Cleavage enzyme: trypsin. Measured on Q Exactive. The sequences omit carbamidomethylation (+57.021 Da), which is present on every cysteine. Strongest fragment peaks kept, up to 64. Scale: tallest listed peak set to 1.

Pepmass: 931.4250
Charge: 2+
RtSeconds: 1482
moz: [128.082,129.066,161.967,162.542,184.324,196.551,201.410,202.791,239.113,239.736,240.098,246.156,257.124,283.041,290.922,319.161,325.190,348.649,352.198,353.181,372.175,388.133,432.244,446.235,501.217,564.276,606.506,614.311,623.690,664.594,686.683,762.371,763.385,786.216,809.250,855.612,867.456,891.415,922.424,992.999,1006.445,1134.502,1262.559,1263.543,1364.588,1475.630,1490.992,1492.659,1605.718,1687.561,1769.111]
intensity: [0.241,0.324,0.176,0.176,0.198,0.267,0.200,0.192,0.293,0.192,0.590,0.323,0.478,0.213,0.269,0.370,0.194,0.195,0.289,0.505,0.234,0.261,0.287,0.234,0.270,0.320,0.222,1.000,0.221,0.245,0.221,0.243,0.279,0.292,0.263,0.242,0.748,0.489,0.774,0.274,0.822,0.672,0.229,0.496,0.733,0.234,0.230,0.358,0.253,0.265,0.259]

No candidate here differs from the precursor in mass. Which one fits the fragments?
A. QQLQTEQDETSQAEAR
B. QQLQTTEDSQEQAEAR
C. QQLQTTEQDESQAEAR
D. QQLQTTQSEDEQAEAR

Option A. Matched b and y ions by option: 11 for A, 7 for B, 7 for C and 7 for D.

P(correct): 90%
Peak annotations: 239.113 b2-H2O, 240.098 b2-NH3, 246.156 y2, 257.124 b2, 352.198 b3-H2O, 353.181 b3-NH3, 446.235 y4, 762.371 y7, 891.415 y8, 922.424 parent-H2O^2+, 1006.445 y9, 1134.502 y10, 1263.543 y11, 1364.588 y12, 1475.630 y13-NH3, 1492.659 y13, 1605.718 y14